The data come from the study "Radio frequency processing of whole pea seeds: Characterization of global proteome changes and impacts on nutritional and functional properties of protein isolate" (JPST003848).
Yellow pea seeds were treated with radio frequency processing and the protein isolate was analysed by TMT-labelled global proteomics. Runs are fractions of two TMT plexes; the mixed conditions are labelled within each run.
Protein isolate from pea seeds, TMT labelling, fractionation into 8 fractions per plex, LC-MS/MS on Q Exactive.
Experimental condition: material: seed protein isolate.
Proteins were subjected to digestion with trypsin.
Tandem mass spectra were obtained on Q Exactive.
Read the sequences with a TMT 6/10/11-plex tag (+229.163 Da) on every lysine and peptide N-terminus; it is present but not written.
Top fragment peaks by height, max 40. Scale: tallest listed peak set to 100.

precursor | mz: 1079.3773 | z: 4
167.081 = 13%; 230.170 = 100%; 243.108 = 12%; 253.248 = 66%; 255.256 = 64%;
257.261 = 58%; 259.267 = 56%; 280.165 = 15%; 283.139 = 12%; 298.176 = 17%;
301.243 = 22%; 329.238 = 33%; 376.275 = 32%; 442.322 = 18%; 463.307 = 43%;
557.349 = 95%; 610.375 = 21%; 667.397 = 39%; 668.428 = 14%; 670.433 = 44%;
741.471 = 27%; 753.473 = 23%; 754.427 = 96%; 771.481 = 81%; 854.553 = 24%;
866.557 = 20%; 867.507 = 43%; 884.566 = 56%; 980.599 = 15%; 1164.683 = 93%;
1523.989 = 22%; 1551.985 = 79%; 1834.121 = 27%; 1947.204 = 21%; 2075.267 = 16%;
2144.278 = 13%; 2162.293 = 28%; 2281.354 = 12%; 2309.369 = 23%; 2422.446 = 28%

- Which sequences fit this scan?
    VLDLTIPVNKPGQLQSFLLSGTQNQPSLLSGFSK (confidence 99%)

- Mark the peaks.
  376.275 → y1 +K
463.307 → y2 +S
610.375 → y3 +F
667.397 → y4 +G
754.427 → y5 +S
867.507 → y6 +L
980.599 → y7 +L
1164.683 → y9 +PS
329.238 → b1 +V
442.322 → b2 +L
557.349 → b3 +D
670.433 → b4 +L
771.481 → b5 +T
884.566 → b6 +I
1551.985 → b10
1834.121 → b13 +PGQ
1947.204 → b14 +L
2075.267 → b15 +Q
2162.293 → b16 +S
2309.369 → b17 +F
2422.446 → b18 +L
753.473 → b5-H2O
866.557 → b6-H2O
2144.278 → b16-H2O
301.243 → a1
1523.989 → a10
2281.354 → a17
243.108 → internal-QN
280.165 → internal-PSL-H2O
283.139 → internal-PGQ
298.176 → internal-PSL
668.428 → internal-PVNK
230.170 → intact tag

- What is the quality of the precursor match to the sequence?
  Referenced to the computed m/z of 1079.3725, the error is +4.5 ppm.

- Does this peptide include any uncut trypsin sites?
  Missed cleavages: none.